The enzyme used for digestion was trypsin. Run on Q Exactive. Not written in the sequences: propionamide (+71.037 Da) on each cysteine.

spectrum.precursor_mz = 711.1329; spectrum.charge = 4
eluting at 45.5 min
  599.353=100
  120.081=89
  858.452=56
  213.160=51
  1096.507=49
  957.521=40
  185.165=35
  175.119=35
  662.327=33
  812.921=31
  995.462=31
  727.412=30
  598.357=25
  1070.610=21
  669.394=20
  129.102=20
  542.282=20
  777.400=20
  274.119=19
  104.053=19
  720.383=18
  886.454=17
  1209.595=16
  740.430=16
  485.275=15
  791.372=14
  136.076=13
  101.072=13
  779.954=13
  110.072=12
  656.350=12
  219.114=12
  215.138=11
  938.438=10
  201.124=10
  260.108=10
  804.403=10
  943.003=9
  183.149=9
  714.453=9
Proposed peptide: KVDAAIAAGDKEAAQNAFLVMQPLVDR (99%)
Chemical formula: C124H205N35O39S; Intensity explained: 73%; Bond coverage: 14 of 26; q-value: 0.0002; Observed mass: 2840.502 Da; Order not shown by the fragments: K1-A5, G9-A14, P23-D26
Fragment assignments:
101.072	imm Q
104.053	imm M
120.081	imm F
175.119	y(1)
185.165	internal LV-CO
213.160	internal LV
219.114	internal AF
260.108	internal MQ
485.275	b(5)
542.282	b(17)+++
598.357	b(6)
599.353	y(5)
656.350	b(14)++
669.394	b(7)
720.383	b(15)++
727.412	y(6)
740.430	b(8)
777.400	b(16)++
804.403	b(17)-NH3++
812.921	b(17)++
858.452	y(7)
886.454	b(18)++
943.003	b(19)++
957.521	y(8)
1070.610	y(9)